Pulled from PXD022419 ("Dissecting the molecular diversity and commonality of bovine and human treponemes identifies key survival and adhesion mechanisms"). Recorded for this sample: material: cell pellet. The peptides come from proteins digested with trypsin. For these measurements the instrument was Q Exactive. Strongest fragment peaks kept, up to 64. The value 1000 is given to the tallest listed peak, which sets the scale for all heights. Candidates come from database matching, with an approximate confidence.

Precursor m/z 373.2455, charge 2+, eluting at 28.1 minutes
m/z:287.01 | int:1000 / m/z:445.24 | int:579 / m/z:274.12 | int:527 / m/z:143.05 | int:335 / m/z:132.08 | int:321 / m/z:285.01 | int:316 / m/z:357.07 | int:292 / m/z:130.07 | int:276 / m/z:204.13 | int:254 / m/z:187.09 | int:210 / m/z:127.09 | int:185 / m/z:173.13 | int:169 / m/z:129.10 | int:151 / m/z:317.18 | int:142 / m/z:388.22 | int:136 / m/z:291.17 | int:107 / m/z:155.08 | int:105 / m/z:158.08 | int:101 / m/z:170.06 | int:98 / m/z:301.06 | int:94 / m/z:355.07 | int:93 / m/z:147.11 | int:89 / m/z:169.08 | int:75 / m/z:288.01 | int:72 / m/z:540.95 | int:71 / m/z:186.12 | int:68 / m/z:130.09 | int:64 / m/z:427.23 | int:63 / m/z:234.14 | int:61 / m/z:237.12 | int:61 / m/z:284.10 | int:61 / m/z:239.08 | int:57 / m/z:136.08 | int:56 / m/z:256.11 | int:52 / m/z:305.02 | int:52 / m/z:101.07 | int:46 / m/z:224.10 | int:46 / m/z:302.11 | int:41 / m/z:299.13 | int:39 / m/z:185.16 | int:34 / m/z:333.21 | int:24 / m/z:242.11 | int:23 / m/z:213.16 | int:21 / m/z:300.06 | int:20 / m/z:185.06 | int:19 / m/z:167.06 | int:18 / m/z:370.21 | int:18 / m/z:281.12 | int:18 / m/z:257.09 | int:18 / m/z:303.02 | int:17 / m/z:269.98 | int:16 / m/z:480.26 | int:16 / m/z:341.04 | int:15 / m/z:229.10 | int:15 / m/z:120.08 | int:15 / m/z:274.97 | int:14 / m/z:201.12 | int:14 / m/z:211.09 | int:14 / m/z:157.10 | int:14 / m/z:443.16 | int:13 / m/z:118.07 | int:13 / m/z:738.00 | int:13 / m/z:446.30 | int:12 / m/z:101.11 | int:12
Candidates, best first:
  TVVLVSK | 90%
Molecular formula: C34H64N8O10; Error: +2.6 ppm; Intensity explained: 9%; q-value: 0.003; Protein: Alpha-2-macroglobulin domain-containing protein (HMPREF9195_01660, A0AA87NR55); Neutral mass: 744.476 Da; Residues whose order the peaks leave open: T1-V2
What each peak is: 173.13 -> a2, 129.10 -> y1-H2O, 147.11 -> y1, 130.09 -> y1-NH3, 234.14 -> y2, 333.21 -> y3, 201.12 -> b2, 446.30 -> y4, 101.11 -> Imm-K